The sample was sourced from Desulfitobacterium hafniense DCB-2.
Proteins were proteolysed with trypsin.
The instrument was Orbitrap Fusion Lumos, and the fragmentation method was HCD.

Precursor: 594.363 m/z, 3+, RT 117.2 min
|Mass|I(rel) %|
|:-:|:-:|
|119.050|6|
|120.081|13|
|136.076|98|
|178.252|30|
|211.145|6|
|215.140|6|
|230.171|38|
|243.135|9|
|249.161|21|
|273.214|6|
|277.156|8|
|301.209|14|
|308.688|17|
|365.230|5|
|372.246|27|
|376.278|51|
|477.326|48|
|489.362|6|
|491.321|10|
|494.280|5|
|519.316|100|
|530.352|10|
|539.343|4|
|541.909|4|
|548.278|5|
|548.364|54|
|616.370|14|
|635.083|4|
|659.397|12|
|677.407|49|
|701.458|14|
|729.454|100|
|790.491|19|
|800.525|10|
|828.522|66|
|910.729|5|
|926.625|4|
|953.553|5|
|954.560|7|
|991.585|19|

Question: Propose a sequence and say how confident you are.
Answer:
1. (tmt)-AAFPLVYLEATK(tmt) (prob. 99%)

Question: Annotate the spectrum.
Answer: y1 = 376.278 | y2 = 477.326 | y3 = 548.364 | y4 = 677.407 | y5 = 790.491 | y6 = 953.553 | b1 = 301.209 | b2 = 372.246 | b3 = 519.316 | b4 = 616.370 | b5 = 729.454 | b6 = 828.522 | b7 = 991.585 | y3-H2O = 530.352 | y4-H2O = 659.397 | a1 = 273.214 | a3 = 491.321 | a5 = 701.458 | a6 = 800.525 | int PL = 211.145 | int LE-CO = 215.140 | int LE = 243.135 | int YL-CO = 249.161 | int YL = 277.156 | imm. F = 120.081 | imm. Y = 136.076 | tag ion = 230.171

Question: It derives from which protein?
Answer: Methyltransferase type 11 (Dhaf_1589, B8FPB3), residues 193 to 204.

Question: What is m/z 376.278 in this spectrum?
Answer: m/z 376.278 represents y1, namely the last residue (K), charge 1+.